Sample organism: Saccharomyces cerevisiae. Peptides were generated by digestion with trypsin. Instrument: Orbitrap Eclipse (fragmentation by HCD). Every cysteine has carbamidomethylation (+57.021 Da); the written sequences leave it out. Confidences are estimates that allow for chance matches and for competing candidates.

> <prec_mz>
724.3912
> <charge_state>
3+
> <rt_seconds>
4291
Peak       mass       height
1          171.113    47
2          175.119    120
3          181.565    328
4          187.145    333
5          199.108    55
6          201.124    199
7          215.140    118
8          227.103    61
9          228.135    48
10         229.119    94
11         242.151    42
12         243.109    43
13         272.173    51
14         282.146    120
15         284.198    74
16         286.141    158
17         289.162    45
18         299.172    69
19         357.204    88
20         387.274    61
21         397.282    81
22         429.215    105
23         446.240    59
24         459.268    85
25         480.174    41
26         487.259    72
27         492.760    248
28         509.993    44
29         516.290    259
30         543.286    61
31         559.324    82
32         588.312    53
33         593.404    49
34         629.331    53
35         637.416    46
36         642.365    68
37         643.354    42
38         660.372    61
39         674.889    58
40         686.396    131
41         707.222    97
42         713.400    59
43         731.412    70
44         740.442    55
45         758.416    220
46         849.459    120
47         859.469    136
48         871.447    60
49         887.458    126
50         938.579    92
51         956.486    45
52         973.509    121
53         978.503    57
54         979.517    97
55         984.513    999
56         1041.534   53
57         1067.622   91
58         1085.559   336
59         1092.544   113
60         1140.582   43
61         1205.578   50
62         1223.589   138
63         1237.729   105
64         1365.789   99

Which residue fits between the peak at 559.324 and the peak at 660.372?
The residue mass of threonine (T) is 101.048, which matches the gap of 101.048.

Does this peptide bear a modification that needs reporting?
Modified: yes (acetylation on K2).

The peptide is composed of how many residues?
19 residues in total.

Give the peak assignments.
int(GL) (171.113), y1+ (175.119), int(IT-CO) (187.145), int(TP) (199.108), int(IT) (215.140), int(PE) (227.103), int(NI) (228.135), int(QN) (243.109), b2-NH3+ (282.146), b2+ (299.172), b6-H2O++ (357.204), b3-NH3+ (429.215), b3+ (446.240), y4+ (459.268), b8++ (487.259), y9++ (492.760), y10++ (543.286), b4+ (559.324), y5+ (588.312), b5-H2O+ (642.365), b5+ (660.372), b6-H2O+ (713.400), b6+ (731.412), y7+ (758.416), b7+ (859.469), y8+ (887.458), b8-NH3+ (956.486), b8+ (973.509), y9+ (984.513), y10+ (1085.559)

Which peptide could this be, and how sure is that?
QK[Acetyl]FITAQNITPEGLENIGR
Certainty: good, 95%

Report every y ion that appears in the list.
y1, y4, y5, y7, y8, y9 and y10.

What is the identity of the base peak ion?
The peak at m/z 984.513 is assigned to y9+, which represents the last 9 residues (PEGLENIGR), charge 1+.